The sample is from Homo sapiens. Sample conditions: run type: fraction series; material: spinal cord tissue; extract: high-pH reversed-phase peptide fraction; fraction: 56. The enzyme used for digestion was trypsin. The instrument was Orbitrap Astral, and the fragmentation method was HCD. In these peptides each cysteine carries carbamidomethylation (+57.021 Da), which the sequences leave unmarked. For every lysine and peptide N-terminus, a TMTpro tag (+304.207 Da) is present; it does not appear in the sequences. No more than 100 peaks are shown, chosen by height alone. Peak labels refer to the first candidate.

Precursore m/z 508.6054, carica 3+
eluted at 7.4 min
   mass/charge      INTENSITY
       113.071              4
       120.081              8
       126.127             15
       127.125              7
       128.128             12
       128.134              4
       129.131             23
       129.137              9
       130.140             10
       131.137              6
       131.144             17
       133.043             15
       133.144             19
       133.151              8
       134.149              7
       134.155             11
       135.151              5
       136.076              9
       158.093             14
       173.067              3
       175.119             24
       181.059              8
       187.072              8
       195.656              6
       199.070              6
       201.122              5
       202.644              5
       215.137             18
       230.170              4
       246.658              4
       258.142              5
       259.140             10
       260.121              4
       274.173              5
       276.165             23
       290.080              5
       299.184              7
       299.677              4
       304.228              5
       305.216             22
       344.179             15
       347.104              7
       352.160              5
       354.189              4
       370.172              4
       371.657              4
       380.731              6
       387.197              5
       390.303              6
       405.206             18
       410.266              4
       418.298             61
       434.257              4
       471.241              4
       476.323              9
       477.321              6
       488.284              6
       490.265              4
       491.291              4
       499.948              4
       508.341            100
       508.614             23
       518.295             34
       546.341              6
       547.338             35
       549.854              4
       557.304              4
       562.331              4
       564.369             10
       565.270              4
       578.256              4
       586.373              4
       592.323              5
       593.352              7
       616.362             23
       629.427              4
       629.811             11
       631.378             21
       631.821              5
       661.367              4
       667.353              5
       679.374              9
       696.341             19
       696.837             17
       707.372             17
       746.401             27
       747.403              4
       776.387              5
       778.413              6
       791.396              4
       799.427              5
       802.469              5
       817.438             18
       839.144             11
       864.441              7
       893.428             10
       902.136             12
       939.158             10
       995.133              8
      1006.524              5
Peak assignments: [(126.127, "reporter"), (127.125, "reporter"), (128.128, "reporter"), (128.134, "reporter"), (129.131, "reporter"), (129.137, "reporter"), (130.140, "reporter"), (131.137, "reporter"), (131.144, "reporter"), (133.043, "imm(C(cam))"), (133.144, "reporter"), (133.151, "reporter"), (134.149, "reporter"), (134.155, "reporter"), (135.151, "reporter"), (158.093, "y1-NH3"), (175.119, "y1"), (187.072, "AD internal"), (259.140, "y2-NH3"), (276.165, "y2"), (290.080, "EC internal"), (305.216, "whole tag"), (344.179, "LET internal"), (347.104, "CAD internal"), (387.197, "y3-H2O"), (390.303, "a1"), (405.206, "y3"), (418.298, "b1"), (518.295, "y4"), (547.338, "b2"), (631.378, "y5"), (679.374, "a3"), (707.372, "b3"), (746.401, "y6"), (747.403, "y6 isotope"), (778.413, "b4"), (799.427, "y7-H2O"), (817.438, "y7"), (893.428, "b5"), (1006.524, "b6")]
ID: LECADLLETR
Match confidence: 0.99
Other contenders: none found
PTMs: only the fixed ones
Elemental formula: C58[13C]7H111N15[15N]2O22S
Calculated mass: 1522.7986 Da
Intensity explained: 54%
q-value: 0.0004
Protein match: Aspartate--tRNA ligase, mitochondrial (DARS2, Q6PI48)
Observed mass: 1522.794 Da
Order not fixed by the main ion series: none